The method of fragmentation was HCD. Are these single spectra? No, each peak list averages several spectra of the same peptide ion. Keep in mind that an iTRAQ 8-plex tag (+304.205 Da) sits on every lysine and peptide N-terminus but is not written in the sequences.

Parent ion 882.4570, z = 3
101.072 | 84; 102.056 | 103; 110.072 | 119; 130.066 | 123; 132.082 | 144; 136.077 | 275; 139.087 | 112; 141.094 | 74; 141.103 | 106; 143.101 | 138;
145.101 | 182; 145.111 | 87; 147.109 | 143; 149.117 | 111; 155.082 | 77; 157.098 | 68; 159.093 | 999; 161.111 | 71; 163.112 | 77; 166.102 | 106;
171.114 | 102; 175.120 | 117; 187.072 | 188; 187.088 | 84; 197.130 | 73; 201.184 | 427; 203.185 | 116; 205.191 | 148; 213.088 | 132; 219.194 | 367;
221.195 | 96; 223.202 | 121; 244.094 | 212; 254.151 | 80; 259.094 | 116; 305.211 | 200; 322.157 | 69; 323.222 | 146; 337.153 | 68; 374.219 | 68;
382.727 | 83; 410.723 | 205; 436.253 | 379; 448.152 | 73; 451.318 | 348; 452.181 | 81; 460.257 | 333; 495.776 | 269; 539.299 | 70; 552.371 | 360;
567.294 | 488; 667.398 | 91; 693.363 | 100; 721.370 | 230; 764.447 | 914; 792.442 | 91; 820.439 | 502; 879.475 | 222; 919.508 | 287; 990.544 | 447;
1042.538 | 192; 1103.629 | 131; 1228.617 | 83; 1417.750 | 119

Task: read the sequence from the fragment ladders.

Precursor m/z 882.4570, charge 3+, neutral mass 2644.349 Da.

y series, C-terminal residue first, counted from water plus a proton (19.018):
y1 451.318: +432.300 = K(+304.21)
y2 552.371: +101.053 = T
y3 667.398: +115.027 = D
y4 764.447: +97.049 = P
y5 879.475: +115.028 = D
y6 1042.538: +163.063 = Y
y7 1228.617: +186.079 = W
Remaining mass between the last y ion and MH+: 1416.74 = unidentified residues

b series, N-terminal end first, starting from the mass of a proton (1.007):
b1 436.253: +435.246 = M with the terminal +304.21
b2 567.294: +131.041 = M
b4 721.370: +154.076 = tentatively G + P, order unknown
b5 820.439: +99.069 = V
b6 919.508: +99.069 = V
b7 990.544: +71.036 = A
b8 1103.629: +113.085 = L/I
b(n) 1417.750: +314.121 = tentatively Q + W, order unknown

Partial sequence: MM(154.076 Da)VVAL(314.121 Da)WYDPDTK. Read L as L or I.

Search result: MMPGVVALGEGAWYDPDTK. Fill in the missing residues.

Gap 154.076 -> PG (154.074)
Gap 314.121 -> GEGA (314.123)
The whole peptide comes to 2644.349 Da, against 2644.349 measured.

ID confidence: almost certain
Ion assignments:
immonium W	159.093
y4	764.447
b5	820.439
b2	567.294
b7	990.544
b1	436.253
y2	552.371
y1	451.318
b6	919.508
immonium Y	136.077
b4	721.370
y5	879.475
int GEG	244.094
intact tag	305.211
y6	1042.538
int GE	187.072
int DP	213.088
b8	1103.629
b12	1417.750
immonium E	102.056
int VA	171.114
a5	792.442
y3	667.398
y7	1228.617
y4 2+	382.727
int PGV	254.151
int PG	155.082
a2	539.299
int GV	157.098
y4-NH3 2+	374.219